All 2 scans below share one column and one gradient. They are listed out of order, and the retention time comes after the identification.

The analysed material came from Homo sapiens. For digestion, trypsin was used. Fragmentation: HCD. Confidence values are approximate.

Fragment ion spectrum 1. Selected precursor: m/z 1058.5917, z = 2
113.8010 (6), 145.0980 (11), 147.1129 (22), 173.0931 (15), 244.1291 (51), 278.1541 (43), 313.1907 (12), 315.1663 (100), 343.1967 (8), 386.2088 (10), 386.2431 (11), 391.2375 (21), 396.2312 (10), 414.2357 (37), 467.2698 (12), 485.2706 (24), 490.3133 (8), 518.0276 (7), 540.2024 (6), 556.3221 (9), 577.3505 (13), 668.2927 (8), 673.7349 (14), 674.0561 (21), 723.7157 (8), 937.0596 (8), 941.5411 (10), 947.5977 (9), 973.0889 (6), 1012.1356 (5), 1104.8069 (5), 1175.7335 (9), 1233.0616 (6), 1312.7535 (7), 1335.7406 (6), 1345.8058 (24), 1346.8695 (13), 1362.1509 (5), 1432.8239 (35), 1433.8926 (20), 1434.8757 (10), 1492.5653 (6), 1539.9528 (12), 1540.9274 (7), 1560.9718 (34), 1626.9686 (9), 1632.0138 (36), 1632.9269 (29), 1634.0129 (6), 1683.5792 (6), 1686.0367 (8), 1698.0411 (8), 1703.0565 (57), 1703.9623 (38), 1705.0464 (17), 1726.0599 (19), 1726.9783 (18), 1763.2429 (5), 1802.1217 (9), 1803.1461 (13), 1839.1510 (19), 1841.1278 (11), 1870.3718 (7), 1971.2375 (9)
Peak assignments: a2 at 145.0980, y1 at 147.1129, b2 at 173.0931, b3 at 244.1291, y2 at 278.1541, b4 at 315.1663, a5 at 386.2431, y3 at 391.2375, b5-18 at 396.2312, b5 at 414.2357, b6-18 at 467.2698, b6 at 485.2706, y4 at 490.3133, y12 at 1345.8058, y13 at 1432.8239
Leading candidate: TAAAVAAQSGILDRTISVIMK [0.99]
Eluted at 58.7 min

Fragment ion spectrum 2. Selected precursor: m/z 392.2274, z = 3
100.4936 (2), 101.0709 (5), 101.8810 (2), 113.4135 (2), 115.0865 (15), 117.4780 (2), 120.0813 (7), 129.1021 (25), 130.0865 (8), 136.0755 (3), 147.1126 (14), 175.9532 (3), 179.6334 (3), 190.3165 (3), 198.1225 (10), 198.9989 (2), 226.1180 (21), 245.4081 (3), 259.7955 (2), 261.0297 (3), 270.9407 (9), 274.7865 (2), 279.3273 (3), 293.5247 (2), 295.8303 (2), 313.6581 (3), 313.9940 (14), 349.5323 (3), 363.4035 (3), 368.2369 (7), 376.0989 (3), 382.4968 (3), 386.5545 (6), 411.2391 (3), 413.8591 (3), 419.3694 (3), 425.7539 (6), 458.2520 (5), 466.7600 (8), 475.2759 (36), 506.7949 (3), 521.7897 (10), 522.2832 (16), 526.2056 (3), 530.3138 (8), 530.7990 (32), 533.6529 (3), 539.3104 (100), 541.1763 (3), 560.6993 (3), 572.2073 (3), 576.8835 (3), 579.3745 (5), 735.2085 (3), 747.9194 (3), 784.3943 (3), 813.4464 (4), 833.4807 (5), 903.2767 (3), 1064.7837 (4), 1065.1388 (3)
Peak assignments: imm(Q) at 101.0709, y1-18 at 129.1021, y1-17 at 130.0865, imm(Y) at 136.0755, y1 at 147.1126, a2 at 198.1225, b2 at 226.1180, y5(2+) at 368.2369, precursor-17(3+) at 386.5545, y6(2+) at 425.7539, b7(2+) at 458.2520, y7-17(2+) at 466.7600, y7(2+) at 475.2759, y8-18(2+) at 530.3138, y8-17(2+) at 530.7990, y8(2+) at 539.3104
Leading candidate: PQVDRYRLK [0.99]
Eluted at 23.2 min